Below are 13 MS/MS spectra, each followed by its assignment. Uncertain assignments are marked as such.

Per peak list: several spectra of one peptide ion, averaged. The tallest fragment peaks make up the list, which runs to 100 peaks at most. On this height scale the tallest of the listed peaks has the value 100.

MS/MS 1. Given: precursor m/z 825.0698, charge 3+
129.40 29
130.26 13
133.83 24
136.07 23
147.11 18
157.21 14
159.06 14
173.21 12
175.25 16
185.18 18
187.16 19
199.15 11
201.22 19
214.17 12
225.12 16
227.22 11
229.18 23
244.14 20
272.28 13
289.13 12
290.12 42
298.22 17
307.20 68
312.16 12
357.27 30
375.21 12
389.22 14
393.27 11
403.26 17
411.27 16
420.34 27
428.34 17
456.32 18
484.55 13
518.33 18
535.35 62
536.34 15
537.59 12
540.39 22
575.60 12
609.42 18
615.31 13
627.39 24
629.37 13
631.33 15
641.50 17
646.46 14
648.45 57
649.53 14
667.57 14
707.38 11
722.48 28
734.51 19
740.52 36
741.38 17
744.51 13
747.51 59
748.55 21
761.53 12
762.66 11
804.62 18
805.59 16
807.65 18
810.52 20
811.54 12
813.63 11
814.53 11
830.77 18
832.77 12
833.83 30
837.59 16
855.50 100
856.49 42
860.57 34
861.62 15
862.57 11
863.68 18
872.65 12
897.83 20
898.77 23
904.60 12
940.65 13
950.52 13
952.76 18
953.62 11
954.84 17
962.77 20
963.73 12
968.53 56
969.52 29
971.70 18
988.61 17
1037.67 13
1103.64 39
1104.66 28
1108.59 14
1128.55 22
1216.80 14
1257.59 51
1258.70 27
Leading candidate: HSSVESIDIC[Carbamidomethyl]EIDQLVIDIC[Carbamidomethyl]K
ID confidence: very high
Intensity explained: 52% | Order taken from the database: H1-S2
Assigned peaks:
| m/z | ion |
|---|---|
| 147.11 | y1+ |
| 225.12 | b2+ |
| 307.20 | y2+ |
| 312.16 | b3+ |
| 393.27 | b4-H2O+ |
| 403.26 | y3-NH3+ |
| 411.27 | b4+ |
| 420.34 | y3+ |
| 428.34 | b8++ |
| 518.33 | y4-NH3+ |
| 535.35 | y4+ |
| 536.34 | y4+ iso1 |
| 540.39 | b5+ |
| 627.39 | b6+ |
| 629.37 | b11++ |
| 648.45 | y5+ |
| 649.53 | y5+ iso1 |
| 722.48 | b7-H2O+ |
| 740.52 | b7+ |
| 741.38 | b7+ iso1 |
| 747.51 | y6+ |
| 748.55 | y6+ iso1 |
| 807.65 | b14++ |
| 855.50 | b8+ |
| 856.49 | b8+ iso1 |
| 860.57 | y7+ |
| 861.62 | y7+ iso1 |
| 950.52 | b9-H2O+ |
| 968.53 | b9+ |
| 969.52 | b9+ iso1 |
| 988.61 | y8+ |
| 1103.64 | y9+ |
| 1104.66 | y9+ iso1 |
| 1128.55 | b10+ |
| 1216.80 | y10+ |
| 1257.59 | b11+ |
| 1258.70 | b11+ iso1 |

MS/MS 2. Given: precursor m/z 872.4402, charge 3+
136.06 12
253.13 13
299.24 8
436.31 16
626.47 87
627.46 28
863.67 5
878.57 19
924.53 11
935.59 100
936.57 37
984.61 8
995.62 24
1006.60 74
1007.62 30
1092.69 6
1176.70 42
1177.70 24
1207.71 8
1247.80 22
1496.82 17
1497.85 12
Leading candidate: HDLFLPSNAQSSAAGIAGLIESSSSR
ID confidence: high
Intensity explained: 88% | Order taken from the database: H1-D2, L3-L5, P6-N8, A9-A13, L19-S22, S23-R26
Assigned peaks:
| m/z | ion |
|---|---|
| 253.13 | b2+ |
| 436.31 | y4+ |
| 626.47 | b5+ |
| 627.46 | b5+ iso1 |
| 878.57 | y8+ |
| 924.53 | b8+ |
| 935.59 | y9+ |
| 936.57 | y9+ iso1 |
| 995.62 | b9+ or y21++ |
| 1006.60 | y10+ |
| 1007.62 | y10+ iso1 |
| 1176.70 | y12+ |
| 1247.80 | y13+ |
| 1496.82 | b15+ |
| 1497.85 | b15+ iso1 |

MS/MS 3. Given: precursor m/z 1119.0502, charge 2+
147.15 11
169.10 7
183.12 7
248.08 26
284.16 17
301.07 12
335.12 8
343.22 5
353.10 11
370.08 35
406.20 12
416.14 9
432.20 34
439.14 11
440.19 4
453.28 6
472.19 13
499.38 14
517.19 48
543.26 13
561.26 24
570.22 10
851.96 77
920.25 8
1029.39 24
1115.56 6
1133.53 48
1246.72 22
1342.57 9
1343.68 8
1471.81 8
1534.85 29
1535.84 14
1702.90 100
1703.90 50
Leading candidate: FSQATPASNSLSQEDIEALTK
ID confidence: high
Intensity explained: 76% | Order taken from the database: F1-T5, P6-A7, S8-S10, S12-I16, A18-L19
Assigned peaks:
| m/z | ion |
|---|---|
| 147.15 | y1+ |
| 248.08 | y2+ |
| 335.12 | a3+ |
| 343.22 | y3-H2O+ |
| 406.20 | a4+ |
| 416.14 | b4-H2O+ |
| 432.20 | y4+ |
| 517.19 | b5-H2O+ |
| 543.26 | y5-H2O+ |
| 561.26 | y5+ |
| 851.96 | y16++ |
| 1029.39 | y9-NH3+ |
| 1115.56 | y10-H2O+ |
| 1133.53 | y10+ |
| 1246.72 | y11+ |
| 1534.85 | y14+ |
| 1535.84 | y14+ iso1 |
| 1702.90 | y16+ |
| 1703.90 | y16+ iso1 |

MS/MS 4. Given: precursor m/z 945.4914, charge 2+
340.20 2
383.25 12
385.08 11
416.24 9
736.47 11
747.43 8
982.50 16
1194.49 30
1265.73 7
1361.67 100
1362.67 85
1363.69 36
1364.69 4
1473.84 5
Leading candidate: IDTAQPAPDYAAAVAFLR
ID confidence: low
Assigned peaks:
| m/z | ion |
|---|---|
| 383.25 | b4-H2O+ |
| 736.47 | y14-H2O++ |
| 747.43 | y7+ |
| 1361.67 | y13+ |
| 1362.67 | y13+ iso1 |

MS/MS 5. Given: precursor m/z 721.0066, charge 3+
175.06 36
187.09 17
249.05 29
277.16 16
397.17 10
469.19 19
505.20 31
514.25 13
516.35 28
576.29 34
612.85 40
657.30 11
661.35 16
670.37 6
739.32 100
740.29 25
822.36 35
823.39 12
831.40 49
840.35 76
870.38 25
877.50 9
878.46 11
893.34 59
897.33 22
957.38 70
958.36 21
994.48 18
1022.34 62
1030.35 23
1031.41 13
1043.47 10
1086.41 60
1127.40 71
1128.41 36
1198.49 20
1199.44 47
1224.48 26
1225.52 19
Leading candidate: KLEPEGEGPPPC[Carbamidomethyl]MYATASAR
ID confidence: very high
Intensity explained: 52% | Order taken from the database: K1-G8, T16-A19
Assigned peaks:
| m/z | ion |
|---|---|
| 175.06 | y1+ |
| 469.19 | b9++ |
| 505.20 | y5+ |
| 576.29 | y6+ |
| 612.85 | y11++ |
| 661.35 | y12++ |
| 739.32 | y7+ |
| 740.29 | y7+ iso1 |
| 822.36 | b8-H2O+ |
| 823.39 | b8-H2O+ iso1 |
| 840.35 | b8+ |
| 870.38 | y8+ |
| 1030.35 | y9+ |
| 1031.41 | y9+ iso1 |
| 1127.40 | y10+ |
| 1128.41 | y10+ iso1 |
| 1224.48 | y11+ |
| 1225.52 | y11+ iso1 |

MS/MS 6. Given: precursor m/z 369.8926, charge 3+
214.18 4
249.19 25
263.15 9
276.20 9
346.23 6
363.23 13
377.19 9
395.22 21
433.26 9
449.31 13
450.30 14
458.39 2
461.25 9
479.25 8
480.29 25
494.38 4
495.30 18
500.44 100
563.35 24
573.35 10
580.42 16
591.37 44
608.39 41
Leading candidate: KHDNLIVLR
ID confidence: high
Intensity explained: 45% | Order taken from the database: K1-N4, I6-R9
Assigned peaks:
| m/z | ion |
|---|---|
| 249.19 | b2-NH3+ |
| 363.23 | b3-H2O+ |
| 495.30 | b4+ |
| 500.44 | y4+ |
| 608.39 | b5+ |

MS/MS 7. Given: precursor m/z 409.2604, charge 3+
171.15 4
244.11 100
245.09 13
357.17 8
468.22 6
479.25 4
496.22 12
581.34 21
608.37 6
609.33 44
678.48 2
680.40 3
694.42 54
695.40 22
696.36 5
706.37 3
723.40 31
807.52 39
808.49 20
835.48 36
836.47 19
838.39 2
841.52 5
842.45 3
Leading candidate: FLERPLLLPK
ID confidence: high
Intensity explained: 24% | Order taken from the database: F1-R4, P5-L7, P9-K10
Assigned peaks:
| m/z | ion |
|---|---|
| 244.11 | y2+ |
| 357.17 | y3+ |
| 680.40 | y6+ |

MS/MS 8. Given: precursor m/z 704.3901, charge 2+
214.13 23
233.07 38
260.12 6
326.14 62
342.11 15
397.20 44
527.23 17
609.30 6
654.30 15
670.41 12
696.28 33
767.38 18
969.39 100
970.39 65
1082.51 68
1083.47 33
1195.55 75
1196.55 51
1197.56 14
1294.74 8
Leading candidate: IVLIDSAAVEYSK
ID confidence: very high
Intensity explained: 79% | Order taken from the database: D5-S6, A8-E10, Y11-K13
Assigned peaks:
| m/z | ion |
|---|---|
| 326.14 | b3+ |
| 397.20 | y3+ |
| 696.28 | y6+ |
| 767.38 | y7+ |
| 969.39 | y9+ |
| 970.39 | y9+ iso1 |
| 1082.51 | y10+ |
| 1083.47 | y10+ iso1 |
| 1195.55 | y11+ |
| 1196.55 | y11+ iso1 |
| 1294.74 | y12+ |

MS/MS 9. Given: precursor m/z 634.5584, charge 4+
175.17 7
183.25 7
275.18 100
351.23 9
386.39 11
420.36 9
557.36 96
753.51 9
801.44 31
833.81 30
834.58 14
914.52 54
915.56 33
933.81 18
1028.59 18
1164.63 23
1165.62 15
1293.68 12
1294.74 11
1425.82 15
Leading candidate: HHPGQIEAAAVMEHILEGSSYMK
ID confidence: high
Intensity explained: 83% | Order taken from the database: P3-Q5, E7-A8, A9-M12, H14-I15, E17-K23
Assigned peaks:
| m/z | ion |
|---|---|
| 275.18 | b2+ |
| 557.36 | b5+ |
| 753.51 | y13-H2O++ or b21+++ |
| 801.44 | y7+ |
| 833.81 | y15++ |
| 914.52 | y8+ |
| 915.56 | y8+ iso1 |
| 933.81 | y17++ |
| 1164.63 | y10+ |
| 1165.62 | y10+ iso1 |
| 1293.68 | y11+ |
| 1294.74 | y11+ iso1 |

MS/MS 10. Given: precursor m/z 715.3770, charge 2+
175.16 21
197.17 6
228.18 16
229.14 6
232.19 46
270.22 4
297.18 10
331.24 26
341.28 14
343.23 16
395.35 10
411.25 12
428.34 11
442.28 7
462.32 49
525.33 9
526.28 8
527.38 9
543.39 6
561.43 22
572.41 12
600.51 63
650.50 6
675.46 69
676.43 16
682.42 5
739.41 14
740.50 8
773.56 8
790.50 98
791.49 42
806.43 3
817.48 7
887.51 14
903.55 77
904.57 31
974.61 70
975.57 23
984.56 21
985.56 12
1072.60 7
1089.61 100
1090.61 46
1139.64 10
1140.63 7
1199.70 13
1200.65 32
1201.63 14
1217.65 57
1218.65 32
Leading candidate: IVQDALDNVMVGR
ID confidence: very high
Intensity explained: 76% | Order taken from the database: I1-V2
Assigned peaks:
| m/z | ion |
|---|---|
| 175.16 | y1+ |
| 232.19 | y2+ |
| 331.24 | y3+ |
| 341.28 | b3+ |
| 428.34 | a4+ |
| 462.32 | y4+ |
| 527.38 | b5+ |
| 543.39 | y5-H2O+ |
| 561.43 | y5+ |
| 675.46 | y6+ |
| 676.43 | y6+ iso1 |
| 790.50 | y7+ |
| 791.49 | y7+ iso1 |
| 903.55 | y8+ |
| 904.57 | y8+ iso1 |
| 974.61 | y9+ |
| 975.57 | y9+ iso1 |
| 1072.60 | y10-NH3+ |
| 1089.61 | y10+ |
| 1090.61 | y10+ iso1 |
| 1199.70 | y11-H2O+ |
| 1200.65 | y11-NH3+ |
| 1201.63 | y11-NH3+ iso1 |
| 1217.65 | y11+ |
| 1218.65 | y11+ iso1 |

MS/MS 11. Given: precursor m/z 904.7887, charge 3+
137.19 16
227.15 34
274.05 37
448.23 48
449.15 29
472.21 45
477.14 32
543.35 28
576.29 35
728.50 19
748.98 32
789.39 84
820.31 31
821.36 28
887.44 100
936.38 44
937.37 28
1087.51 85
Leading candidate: GGYAVGAFNVYNLEGIEAVVAAAEAEK
ID confidence: low
Assigned peaks:
| m/z | ion |
|---|---|
| 274.05 | y5++ |
| 448.23 | b5+ |
| 576.29 | b7+ |
| 728.50 | b14++ |
| 820.31 | b9-NH3+ |
| 887.44 | y9+ |
| 936.38 | b10+ |
| 937.37 | b10+ iso1 |
| 1087.51 | y11+ |

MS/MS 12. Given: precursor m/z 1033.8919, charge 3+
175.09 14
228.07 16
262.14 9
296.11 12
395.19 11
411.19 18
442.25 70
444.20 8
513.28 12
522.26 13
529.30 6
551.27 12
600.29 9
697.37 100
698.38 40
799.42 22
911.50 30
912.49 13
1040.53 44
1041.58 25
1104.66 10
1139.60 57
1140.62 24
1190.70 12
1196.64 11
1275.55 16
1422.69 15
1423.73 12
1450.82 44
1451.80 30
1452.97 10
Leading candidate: ILFGGSAIESEGNFVQPTIVEITPSAPVVK
ID confidence: high
Intensity explained: 78% | Order taken from the database: I1-E11, G12-N13, V15-Q16, P17-I19, I22-T23, P27-K30
Assigned peaks:
| m/z | ion |
|---|---|
| 228.07 | y2-H2O+ |
| 442.25 | y4+ |
| 513.28 | y5+ |
| 600.29 | y6+ |
| 697.37 | y7+ |
| 698.38 | y7+ iso1 |
| 911.50 | y9+ |
| 912.49 | y9+ iso1 |
| 1040.53 | y10+ |
| 1041.58 | y10+ iso1 |
| 1104.66 | b11+ |
| 1139.60 | y11+ |
| 1140.62 | y11+ iso1 |
| 1275.55 | b13+ |
| 1422.69 | b14+ |
| 1423.73 | b14+ iso1 |
| 1450.82 | y14+ |
| 1451.80 | y14+ iso1 |

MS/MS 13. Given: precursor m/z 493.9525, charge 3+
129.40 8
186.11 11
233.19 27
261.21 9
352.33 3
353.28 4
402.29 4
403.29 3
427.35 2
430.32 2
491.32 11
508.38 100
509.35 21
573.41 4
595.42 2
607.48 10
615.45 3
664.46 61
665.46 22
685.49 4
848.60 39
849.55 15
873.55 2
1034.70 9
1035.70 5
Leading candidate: IFNASVALGVPVHR
ID confidence: high
Intensity explained: 89% | Order taken from the database: I1-F2, N3-A4, S5-V6, P11-R14
Assigned peaks:
| m/z | ion |
|---|---|
| 233.19 | a2+ |
| 261.21 | b2+ |
| 352.33 | b7++ |
| 491.32 | y4-NH3+ |
| 508.38 | y4+ |
| 509.35 | y4+ iso1 |
| 607.48 | y5+ |
| 615.45 | b6-NH3+ |
| 664.46 | y6+ |
| 665.46 | y6+ iso1 |
| 685.49 | b7-H2O+ |
| 848.60 | y8+ |
| 849.55 | y8+ iso1 |
| 873.55 | b9+ |
| 1034.70 | y10+ |
| 1035.70 | y10+ iso1 |

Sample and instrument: The sample is from Zea mays. Fragmentation mode: HCD. Fragments were measured at unit resolution, so match them within 0.5 m/z.